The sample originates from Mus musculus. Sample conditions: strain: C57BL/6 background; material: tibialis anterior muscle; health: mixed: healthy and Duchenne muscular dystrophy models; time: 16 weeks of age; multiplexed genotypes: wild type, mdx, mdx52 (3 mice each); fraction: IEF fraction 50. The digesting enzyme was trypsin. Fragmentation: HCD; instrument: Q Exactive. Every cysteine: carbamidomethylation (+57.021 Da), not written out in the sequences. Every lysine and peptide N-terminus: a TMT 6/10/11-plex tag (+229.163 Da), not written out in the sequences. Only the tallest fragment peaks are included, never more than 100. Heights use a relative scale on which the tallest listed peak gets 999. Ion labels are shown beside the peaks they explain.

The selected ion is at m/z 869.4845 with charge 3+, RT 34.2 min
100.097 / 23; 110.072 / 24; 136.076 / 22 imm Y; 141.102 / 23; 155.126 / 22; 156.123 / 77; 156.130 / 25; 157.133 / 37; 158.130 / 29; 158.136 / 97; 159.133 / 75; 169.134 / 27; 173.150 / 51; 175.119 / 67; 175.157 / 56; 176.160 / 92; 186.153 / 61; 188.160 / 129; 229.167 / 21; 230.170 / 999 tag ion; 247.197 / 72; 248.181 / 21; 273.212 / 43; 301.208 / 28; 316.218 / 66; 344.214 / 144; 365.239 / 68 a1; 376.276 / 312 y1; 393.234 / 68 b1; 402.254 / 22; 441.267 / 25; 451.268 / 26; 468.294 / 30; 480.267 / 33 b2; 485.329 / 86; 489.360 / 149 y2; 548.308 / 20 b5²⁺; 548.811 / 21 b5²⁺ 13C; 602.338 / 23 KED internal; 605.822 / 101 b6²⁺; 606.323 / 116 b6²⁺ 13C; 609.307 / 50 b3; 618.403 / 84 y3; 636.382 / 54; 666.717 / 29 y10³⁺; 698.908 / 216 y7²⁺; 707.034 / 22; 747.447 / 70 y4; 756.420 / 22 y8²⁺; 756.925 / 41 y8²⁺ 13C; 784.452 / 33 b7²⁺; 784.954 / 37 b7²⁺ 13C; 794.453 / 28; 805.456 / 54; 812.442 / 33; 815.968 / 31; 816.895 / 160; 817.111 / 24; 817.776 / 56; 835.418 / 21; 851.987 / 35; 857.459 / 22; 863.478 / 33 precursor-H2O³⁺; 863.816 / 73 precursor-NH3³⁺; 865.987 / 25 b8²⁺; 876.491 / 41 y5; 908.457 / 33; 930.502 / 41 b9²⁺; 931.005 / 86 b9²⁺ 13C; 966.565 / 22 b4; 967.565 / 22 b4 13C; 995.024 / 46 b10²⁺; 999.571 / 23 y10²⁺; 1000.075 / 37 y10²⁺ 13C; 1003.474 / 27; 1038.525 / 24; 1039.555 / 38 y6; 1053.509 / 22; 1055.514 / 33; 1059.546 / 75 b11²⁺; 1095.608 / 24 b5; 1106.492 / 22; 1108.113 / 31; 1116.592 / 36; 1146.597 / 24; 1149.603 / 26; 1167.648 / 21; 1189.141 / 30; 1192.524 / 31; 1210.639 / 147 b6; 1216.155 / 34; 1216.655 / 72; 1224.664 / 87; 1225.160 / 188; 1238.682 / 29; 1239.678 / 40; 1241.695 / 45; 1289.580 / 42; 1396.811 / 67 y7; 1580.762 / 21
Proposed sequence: YSEKEDKYEEEIK
Conf.: very high
Next best: none found
Monoisotopic mass: 2605.4298 Da; Cleavages seen: 12 of 12; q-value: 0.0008; Precursor neutral mass: 2605.432 Da; Residues whose order the peaks leave open: none